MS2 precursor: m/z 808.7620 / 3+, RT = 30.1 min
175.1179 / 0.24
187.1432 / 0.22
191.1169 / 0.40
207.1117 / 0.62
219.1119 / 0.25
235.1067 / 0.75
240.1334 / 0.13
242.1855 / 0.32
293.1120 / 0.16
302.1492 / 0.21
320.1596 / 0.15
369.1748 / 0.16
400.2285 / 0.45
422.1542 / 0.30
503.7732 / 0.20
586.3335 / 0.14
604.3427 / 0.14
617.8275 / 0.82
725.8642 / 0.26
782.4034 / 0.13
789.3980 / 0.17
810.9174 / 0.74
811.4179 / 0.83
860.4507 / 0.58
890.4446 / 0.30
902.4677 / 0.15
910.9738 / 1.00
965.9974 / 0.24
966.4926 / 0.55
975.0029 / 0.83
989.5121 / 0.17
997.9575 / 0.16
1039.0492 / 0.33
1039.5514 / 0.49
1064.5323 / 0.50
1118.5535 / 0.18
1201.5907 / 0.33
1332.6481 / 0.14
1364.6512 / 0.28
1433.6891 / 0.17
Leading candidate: AYIKQTVGLTDVEVTYSRPGAR (almost certain, 99%)
Precursor error: -6.9 ppm; Explained intensity: 77%; Bonds covered: 12 of 21; Protein: DUF2911 domain-containing protein (Fjoh_2778, A5FG64); Position in protein: 30-51; Residues the ladder does not order: A1-Y2, T10-D11, V12-E13, V14-R18, P19-A21
Annotated peaks: y1 175.1179, y4 400.2285, y9^2 503.7732, y11^2 617.8275, y13^2 725.8642, y14^2 782.4034, y15^2 810.9174, y16^2 860.4507, y17^2 910.9738, y18^2 975.0029, y19^2 1039.0492, b2 235.1067, b5 604.3427, y7-17 789.3980, y8-17 890.4446, y9-17 989.5121, y10-17 1118.5535, y12-17 1332.6481, y13-17 1433.6891, y17-17^2 902.4677, y18-18^2 965.9974, y18-17^2 966.4926, b5-18 586.3335, a2 207.1117, internal IK 242.1855, y15^2+i 811.4179, y19^2+i 1039.5514

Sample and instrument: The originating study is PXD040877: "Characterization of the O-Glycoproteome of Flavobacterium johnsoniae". Sample species: Flavobacterium johnsoniae UW101. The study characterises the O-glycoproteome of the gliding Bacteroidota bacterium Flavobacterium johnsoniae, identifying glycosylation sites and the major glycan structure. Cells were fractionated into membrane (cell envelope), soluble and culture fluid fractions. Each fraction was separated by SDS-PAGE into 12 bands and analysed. Sample details: strain: UW101; material: soluble fraction; extract: SDS-PAGE gel bands, trypsin digest. The peptides result from digestion with trypsin. Analysis was carried out on Orbitrap Fusion Lumos.